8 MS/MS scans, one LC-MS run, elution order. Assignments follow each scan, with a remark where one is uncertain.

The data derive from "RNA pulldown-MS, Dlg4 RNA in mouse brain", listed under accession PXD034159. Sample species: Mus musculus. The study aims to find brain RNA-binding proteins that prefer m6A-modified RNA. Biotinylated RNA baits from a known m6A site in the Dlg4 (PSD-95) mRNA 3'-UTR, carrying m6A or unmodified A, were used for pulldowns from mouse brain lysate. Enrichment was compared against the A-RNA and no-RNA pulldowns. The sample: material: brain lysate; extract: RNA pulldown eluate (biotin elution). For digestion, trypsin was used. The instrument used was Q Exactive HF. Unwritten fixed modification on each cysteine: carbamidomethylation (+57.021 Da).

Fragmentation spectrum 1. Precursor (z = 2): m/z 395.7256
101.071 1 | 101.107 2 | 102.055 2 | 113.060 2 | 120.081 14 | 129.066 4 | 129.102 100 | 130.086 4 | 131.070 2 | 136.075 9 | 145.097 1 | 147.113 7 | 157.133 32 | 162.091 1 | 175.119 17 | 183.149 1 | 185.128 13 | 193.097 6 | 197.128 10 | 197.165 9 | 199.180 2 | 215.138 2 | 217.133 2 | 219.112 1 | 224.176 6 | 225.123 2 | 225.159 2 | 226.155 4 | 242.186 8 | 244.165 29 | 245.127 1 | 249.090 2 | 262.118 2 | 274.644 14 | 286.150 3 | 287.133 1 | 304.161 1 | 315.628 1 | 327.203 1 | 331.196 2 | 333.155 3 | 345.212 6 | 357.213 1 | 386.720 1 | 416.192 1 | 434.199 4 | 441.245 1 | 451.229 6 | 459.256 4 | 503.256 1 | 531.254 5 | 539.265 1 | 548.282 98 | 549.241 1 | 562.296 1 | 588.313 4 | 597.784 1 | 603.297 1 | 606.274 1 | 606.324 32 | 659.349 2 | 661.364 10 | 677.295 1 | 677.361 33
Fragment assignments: 101.107 imm(K), 120.081 imm(F), 129.102 y1-H2O, 130.086 y1-NH3, 147.113 y1, 157.133 a2, 185.128 b2, 226.155 y2-H2O, 244.165 y2, 327.203 y3-H2O, 333.155 AFN internal, 345.212 y3, 386.720 precursor-H2O²⁺, 441.245 y4-H2O, 459.256 y4, 588.313 y5-H2O, 606.324 y5, 659.349 y6-H2O, 677.361 y6
Matches:
1. LAFNTPK (prob. 99%)

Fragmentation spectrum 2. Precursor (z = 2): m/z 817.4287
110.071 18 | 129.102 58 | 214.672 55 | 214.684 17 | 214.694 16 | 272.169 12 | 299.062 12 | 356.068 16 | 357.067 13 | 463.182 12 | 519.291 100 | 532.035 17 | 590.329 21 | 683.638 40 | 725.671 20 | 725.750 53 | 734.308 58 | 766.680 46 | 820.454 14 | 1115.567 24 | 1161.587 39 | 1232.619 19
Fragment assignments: 129.102 y1-H2O, 519.291 y5, 590.329 y6, 1115.567 b12, 1161.587 y12, 1232.619 y13
Matches:
1. KTTAASGDLAQAPGAFK (prob. 90%)

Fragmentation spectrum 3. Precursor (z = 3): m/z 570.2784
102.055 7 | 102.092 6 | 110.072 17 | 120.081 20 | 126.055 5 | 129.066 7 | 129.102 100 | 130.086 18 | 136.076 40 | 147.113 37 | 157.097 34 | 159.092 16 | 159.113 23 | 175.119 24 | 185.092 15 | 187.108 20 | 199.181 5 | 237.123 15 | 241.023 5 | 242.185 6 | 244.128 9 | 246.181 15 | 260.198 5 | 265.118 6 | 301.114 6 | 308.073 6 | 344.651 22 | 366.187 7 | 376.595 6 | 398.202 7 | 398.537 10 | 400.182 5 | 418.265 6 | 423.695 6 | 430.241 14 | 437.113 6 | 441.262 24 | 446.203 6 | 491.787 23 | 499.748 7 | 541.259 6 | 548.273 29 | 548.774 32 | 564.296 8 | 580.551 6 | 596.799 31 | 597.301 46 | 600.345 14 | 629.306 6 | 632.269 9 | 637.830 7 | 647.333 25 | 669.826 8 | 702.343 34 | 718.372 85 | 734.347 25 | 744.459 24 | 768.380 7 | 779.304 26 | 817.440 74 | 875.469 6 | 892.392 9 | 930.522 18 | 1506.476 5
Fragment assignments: 102.055 imm(E), 129.102 y1-H2O, 130.086 y1-NH3, 147.113 y1, 159.113 a2, 187.108 b2, 244.128 b3, 246.181 y2, 301.114 AND internal, 400.182 VAND internal, 418.265 y4, 437.113 ECM[+15.9949] internal, 632.269 b6, 647.333 y6, 718.372 y7, 779.304 b7, 817.440 y8, 892.392 b8, 930.522 y9
Matches:
1. VSGVECM[+15.9949]IVANDATVK (prob. 99%)

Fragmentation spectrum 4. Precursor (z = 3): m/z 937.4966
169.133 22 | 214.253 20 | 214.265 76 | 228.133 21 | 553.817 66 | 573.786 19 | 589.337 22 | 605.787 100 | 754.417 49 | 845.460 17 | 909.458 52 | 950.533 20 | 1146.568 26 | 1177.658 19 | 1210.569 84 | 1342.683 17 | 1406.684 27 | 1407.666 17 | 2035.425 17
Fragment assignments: 228.133 VQ internal, 553.817 b13²⁺, 573.786 y11-CH4SO²⁺, 589.337 b14²⁺, 605.787 y11²⁺, 754.417 b9, 845.460 y8-CH4SO, 909.458 y8, 950.533 b11, 1146.568 y11-CH4SO, 1177.658 b14, 1210.569 y11, 1342.683 y13-CH4SO, 1406.684 y13
Matches:
1. KAVQGGAAAPVVGAVQPVPGM[+15.9949]PPM[+15.9949]PQAPR (prob. 90%)

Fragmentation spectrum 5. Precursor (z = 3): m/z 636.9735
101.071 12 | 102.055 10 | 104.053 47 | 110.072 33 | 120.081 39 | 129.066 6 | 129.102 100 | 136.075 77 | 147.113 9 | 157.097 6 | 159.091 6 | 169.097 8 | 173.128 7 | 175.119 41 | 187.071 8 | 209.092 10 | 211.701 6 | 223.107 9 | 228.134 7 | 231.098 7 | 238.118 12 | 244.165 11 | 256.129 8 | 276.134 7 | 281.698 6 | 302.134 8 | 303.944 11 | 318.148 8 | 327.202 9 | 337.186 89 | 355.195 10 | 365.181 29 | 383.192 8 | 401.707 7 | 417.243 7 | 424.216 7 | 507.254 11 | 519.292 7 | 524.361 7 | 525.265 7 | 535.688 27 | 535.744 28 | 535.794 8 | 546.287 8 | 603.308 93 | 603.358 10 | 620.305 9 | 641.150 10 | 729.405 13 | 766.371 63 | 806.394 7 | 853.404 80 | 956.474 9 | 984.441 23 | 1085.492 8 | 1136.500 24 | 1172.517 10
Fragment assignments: 102.055 a1, 104.053 imm(M), 129.102 GV-CO internal, 136.075 imm(Y), 157.097 GV internal, 169.097 PA internal, 175.119 y1, 187.071 GE internal, 209.092 b2-H2O, 256.129 a3, 355.195 a4, 365.181 b4-H2O, 383.192 b4, 417.243 y3, 546.287 y4, 603.308 y5, 620.305 b7-H2O, 766.371 y6, 806.394 b9-H2O, 853.404 y7, 984.441 y8, 1085.492 y9, 1172.517 y10
Matches:
1. EPGVPASVSTMSYGELER (prob. 99%)

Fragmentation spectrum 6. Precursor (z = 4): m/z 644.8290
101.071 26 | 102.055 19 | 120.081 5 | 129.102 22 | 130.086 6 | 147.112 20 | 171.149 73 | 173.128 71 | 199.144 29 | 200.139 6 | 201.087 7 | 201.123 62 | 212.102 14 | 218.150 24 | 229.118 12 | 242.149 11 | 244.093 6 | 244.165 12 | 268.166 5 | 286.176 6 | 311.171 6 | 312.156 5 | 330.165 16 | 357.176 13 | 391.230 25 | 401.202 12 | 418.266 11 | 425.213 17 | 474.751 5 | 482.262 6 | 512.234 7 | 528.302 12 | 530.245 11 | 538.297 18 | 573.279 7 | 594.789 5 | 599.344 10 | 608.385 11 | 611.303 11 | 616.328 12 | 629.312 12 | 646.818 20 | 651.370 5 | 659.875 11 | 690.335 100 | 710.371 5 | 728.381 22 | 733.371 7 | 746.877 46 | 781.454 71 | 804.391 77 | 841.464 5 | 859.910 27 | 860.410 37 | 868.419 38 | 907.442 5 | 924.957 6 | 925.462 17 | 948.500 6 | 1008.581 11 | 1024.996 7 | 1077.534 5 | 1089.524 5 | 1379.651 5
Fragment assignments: 101.071 imm(Q), 102.055 imm(E), 129.102 y1-H2O, 130.086 y1-NH3, 147.112 y1, 171.149 a2, 199.144 b2, 200.139 y2-H2O, 201.087 EA internal, 201.123 y2-NH3, 218.150 y2, 229.118 DI internal, 242.149 LQ internal, 244.093 QD internal, 268.166 b3-H2O, 286.176 b3, 312.156 SLE-H2O internal, 330.165 SLE internal, 357.176 LQD internal, 401.202 SLEA internal, 418.266 y4, 474.751 y9²⁺, 528.302 b5, 594.789 y11-NH3²⁺, 599.344 b6, 646.818 y12²⁺, 690.335 y13²⁺, 710.371 b7-H2O, 728.381 b7, 733.371 y7, 746.877 y14²⁺, 804.391 y15²⁺, 841.464 b8, 859.910 y16-NH3²⁺, 860.410 y16-NH3²⁺ M+1, 868.419 y16²⁺, 924.957 y17²⁺, 948.500 y9, 1024.996 y19²⁺, 1077.534 y10, 1089.524 y20²⁺, 1379.651 y13
Matches:
1. VVSLEAELQDISSQESKDEASLAK (prob. 99%)

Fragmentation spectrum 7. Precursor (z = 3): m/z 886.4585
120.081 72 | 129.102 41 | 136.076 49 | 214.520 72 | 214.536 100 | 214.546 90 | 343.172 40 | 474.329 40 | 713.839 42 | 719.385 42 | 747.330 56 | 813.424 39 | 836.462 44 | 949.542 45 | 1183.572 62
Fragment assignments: 129.102 y1-H2O, 343.172 b3, 474.329 y4, 719.385 b7-H2O, 836.462 b8, 949.542 b9
Matches:
1. RGEPPLSVLTQDSMTVEDVETLIK (prob. 60%)

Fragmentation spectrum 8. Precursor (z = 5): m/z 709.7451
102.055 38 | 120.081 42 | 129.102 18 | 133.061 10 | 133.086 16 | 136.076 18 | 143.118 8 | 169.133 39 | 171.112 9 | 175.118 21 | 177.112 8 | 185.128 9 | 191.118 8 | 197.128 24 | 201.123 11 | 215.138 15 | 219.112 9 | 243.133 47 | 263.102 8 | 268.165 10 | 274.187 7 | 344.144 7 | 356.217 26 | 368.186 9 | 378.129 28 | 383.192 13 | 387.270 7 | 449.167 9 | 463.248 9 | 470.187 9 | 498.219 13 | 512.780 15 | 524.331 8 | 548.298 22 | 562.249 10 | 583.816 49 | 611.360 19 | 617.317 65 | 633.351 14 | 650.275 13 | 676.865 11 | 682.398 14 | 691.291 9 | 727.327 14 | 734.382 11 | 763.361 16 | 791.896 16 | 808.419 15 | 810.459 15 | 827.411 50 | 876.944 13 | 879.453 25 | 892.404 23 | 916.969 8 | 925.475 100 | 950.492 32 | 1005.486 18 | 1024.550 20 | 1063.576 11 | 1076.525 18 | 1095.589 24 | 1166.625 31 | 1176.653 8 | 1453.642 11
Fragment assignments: 102.055 imm(E), 120.081 imm(F), 136.076 imm(Y), 143.118 VA-CO internal, 169.133 PV-CO internal, 171.112 VA internal, 175.118 y1, 185.128 LA internal, 191.118 AF-CO internal, 197.128 PV internal, 215.138 IE-CO internal, 219.112 AF internal, 243.133 IE internal, 263.102 FD internal, 268.165 PVA internal, 274.187 y2, 344.144 DDL internal, 356.217 IEL internal, 378.129 FDD internal, 383.192 PVAD internal, 387.270 y3, 449.167 AFDD internal, 463.248 y8²⁺, 498.219 PVADD internal, 512.780 y9²⁺, 524.331 y4, 548.298 y10²⁺, 583.816 y11²⁺, 611.360 y5, 617.317 y18³⁺, 633.351 y12²⁺, 650.275 b5, 676.865 y13²⁺, 682.398 y6, 727.327 b12²⁺, 734.382 y14²⁺, 763.361 b6, 791.896 y15²⁺, 810.459 y7, 827.411 y16²⁺, 876.944 y17²⁺, 892.404 b7, 925.475 y8, 1005.486 b8, 1024.550 y9, 1076.525 b9, 1095.589 y10, 1166.625 y11, 1453.642 b12
Matches:
1. YKEDNIELAFDDLEPVADDSVAAVDQASHLVR (prob. 99%)